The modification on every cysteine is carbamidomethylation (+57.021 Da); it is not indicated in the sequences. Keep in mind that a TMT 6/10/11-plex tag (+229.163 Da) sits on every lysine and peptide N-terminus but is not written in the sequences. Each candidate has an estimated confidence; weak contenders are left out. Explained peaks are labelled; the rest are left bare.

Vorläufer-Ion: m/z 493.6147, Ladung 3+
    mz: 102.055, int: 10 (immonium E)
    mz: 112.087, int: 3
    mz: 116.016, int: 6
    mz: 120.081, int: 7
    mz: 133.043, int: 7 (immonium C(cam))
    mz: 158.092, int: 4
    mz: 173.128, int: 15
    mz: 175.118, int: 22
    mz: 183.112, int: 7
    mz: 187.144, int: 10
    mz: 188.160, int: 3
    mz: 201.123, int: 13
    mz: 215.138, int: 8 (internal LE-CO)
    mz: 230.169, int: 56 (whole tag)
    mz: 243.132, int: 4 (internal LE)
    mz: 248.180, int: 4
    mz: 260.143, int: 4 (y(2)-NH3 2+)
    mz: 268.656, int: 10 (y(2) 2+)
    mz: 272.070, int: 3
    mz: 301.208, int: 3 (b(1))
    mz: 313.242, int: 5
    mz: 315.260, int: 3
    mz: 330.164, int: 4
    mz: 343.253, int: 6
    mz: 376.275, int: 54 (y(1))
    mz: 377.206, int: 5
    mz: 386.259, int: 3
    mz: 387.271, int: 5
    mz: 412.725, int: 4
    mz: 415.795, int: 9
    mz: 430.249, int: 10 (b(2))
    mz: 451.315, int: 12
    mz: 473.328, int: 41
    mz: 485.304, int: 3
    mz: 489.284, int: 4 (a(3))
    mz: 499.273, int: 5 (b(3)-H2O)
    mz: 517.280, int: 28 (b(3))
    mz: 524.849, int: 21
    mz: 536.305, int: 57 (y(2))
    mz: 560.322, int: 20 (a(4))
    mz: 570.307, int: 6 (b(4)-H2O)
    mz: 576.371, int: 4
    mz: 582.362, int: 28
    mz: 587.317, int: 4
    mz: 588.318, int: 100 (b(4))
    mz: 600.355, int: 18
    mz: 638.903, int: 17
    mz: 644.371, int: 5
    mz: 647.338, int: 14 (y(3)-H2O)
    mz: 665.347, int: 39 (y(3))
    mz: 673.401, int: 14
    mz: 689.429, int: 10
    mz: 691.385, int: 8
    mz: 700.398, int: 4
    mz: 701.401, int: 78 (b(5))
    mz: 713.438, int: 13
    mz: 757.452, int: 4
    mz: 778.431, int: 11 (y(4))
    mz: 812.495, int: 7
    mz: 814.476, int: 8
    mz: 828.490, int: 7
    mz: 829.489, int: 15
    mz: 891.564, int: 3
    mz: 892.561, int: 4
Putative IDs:
  AESALLECK (prob. 99%)
Calculated mass: 1477.8216 Da | Intensity explained: 57% | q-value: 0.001 | Protein: Nucleoprotein TPR (TPR, A0A8V0ZIK0) | Position in protein: 1209-1217 | Taxon: Gallus gallus | Neutral mass: 1477.822 Da

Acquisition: The sample derives from Gallus gallus. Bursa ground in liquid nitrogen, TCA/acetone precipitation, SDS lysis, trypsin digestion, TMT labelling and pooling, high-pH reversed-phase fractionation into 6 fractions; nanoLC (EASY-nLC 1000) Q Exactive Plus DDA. The sample: strain: specific-pathogen-free chicken; material: bursa of Fabricius; fraction: 8. Digest: trypsin. Fragmentation: HCD; instrument: Q Exactive Plus.